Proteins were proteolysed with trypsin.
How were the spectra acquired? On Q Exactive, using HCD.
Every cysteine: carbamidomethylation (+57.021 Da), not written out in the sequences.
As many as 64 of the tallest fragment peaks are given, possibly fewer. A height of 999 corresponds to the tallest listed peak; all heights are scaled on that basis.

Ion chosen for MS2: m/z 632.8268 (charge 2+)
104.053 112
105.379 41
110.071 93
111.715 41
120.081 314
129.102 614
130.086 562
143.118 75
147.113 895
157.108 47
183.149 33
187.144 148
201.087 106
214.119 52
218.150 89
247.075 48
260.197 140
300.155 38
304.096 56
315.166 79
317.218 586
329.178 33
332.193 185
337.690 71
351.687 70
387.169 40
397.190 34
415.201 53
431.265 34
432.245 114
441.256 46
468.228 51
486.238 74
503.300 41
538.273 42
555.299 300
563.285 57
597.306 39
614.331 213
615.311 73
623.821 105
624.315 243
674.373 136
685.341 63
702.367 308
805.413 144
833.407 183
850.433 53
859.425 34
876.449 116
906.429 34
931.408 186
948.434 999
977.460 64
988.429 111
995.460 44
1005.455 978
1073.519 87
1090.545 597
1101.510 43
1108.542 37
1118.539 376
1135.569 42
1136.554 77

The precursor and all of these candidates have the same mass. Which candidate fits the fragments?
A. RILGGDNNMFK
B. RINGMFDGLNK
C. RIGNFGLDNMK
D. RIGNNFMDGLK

The peptide is RIGNNFMDGLK (D). Series b and y, matched ions: 5 for A, 6 for B, 5 for C and 15 for D.

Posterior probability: 99%
Fragment assignments: 948.43: b8, 1005.46: b9, 147.11: y1, 129.10: y1-H2O, 1090.55: a10, 317.22: y3, 130.09: y1-NH3, 1118.54: b10, 120.08: immonium F, 702.37: b6, 555.30: b5, 624.32: precursor-NH3^2, 931.41: b8-NH3, 833.41: b7, 805.41: a7, 260.20: y2, 674.37: a6, 432.25: y4, 104.05: immonium M, 988.43: b9-NH3, 623.82: precursor-H2O^2, 351.69: b6^2, 977.46: a9, 685.34: b6-NH3, 563.29: y5, 304.10: int(MDG), 247.08: int(MD), 441.26: b4, 995.46: y9, 1101.51: b10-NH3, 538.27: b5-NH3, 1108.54: y10